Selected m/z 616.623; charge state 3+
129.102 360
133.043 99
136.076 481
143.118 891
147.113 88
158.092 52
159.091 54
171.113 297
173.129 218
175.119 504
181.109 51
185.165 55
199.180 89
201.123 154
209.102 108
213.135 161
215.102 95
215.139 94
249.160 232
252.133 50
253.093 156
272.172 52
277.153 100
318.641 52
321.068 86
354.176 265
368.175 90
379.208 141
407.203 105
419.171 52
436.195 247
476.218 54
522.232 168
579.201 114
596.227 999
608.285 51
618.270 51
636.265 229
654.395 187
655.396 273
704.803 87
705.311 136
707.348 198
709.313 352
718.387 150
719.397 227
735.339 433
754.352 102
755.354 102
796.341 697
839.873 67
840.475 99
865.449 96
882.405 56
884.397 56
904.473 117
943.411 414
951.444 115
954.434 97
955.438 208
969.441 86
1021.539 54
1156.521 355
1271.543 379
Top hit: AVPTAHDGGVFSIC(+57.02)C(+57.02)TR
Certainty: 99%
Formula: C77H122N24O25S2; Calculated mass: 1846.8454 Da; Backbone bonds with an ion: 10 of 16; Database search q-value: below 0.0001; Measured neutral mass: 1846.847 Da; Order not shown by the fragments: A1-V2, P3-A5, G8-V10, C15-T16
Identified fragments:
m/z 133.043: imm C(cam)
m/z 143.118: a2
m/z 158.092: y1-NH3
m/z 171.113: b2
m/z 173.129: internal SI-CO
m/z 175.119: y1
m/z 181.109: internal AH-CO
m/z 201.123: internal SI
m/z 209.102: internal AH
m/z 253.093: internal HD
m/z 321.068: internal C(+57.02)C(+57.02)
m/z 407.203: internal PTAH
m/z 419.171: y3-NH3
m/z 436.195: y3
m/z 522.232: internal PTAHD
m/z 579.201: y4-NH3
m/z 596.227: y4
m/z 704.803: y12^2
m/z 705.311: y12^2 13C
m/z 709.313: y5
m/z 796.341: y6
m/z 943.411: y7
m/z 1156.521: y10
m/z 1271.543: y11

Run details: Sampled organism(s): Dreissena polymorpha. Enzymatic digestion was performed using trypsin. Note that the instrument was Q Exactive HF.